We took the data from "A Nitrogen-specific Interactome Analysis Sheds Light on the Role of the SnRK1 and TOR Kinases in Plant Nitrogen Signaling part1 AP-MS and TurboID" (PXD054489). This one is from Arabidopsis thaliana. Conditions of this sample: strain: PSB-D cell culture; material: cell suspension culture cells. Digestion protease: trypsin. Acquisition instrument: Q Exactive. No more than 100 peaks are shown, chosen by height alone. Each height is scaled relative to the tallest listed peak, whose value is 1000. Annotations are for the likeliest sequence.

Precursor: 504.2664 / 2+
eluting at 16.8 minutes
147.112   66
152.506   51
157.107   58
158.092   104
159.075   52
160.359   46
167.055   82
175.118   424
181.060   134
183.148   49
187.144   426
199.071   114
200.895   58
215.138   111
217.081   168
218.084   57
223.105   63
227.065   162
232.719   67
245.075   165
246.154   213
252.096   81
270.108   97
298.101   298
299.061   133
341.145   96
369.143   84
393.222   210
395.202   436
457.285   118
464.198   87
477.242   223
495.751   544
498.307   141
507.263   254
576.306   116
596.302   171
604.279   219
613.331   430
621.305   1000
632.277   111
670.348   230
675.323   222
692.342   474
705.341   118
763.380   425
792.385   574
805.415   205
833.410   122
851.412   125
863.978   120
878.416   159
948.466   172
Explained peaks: 175.12: y1, 395.20: y3, 851.41: y7, 498.31: b4, 613.33: b5, 670.35: b6, 833.41: b7, 157.11: y1-H2O, 158.09: y1-NH3, 596.30: b5-NH3, 805.42: a7, 495.75: p-NH3 2+
Possible peptides:
#1 RLVEDGYR - confident
Calculated monoisotopic mass: 1006.5196 Da
Explained intensity: 29%
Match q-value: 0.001
Protein: (thale cress) hypothetical protein (At2g41380, A0A178VRY6)
Residues: 168-175
Species: Arabidopsis thaliana
Order not fixed by the main ion series: L2-E4
Apparently also in the isolation window: EDAANNFAR [z=2] - 245.08: b2, 246.15: y2, 393.22: y3, 507.26: y4, 621.31: y5, 692.34: y6, 763.38: y7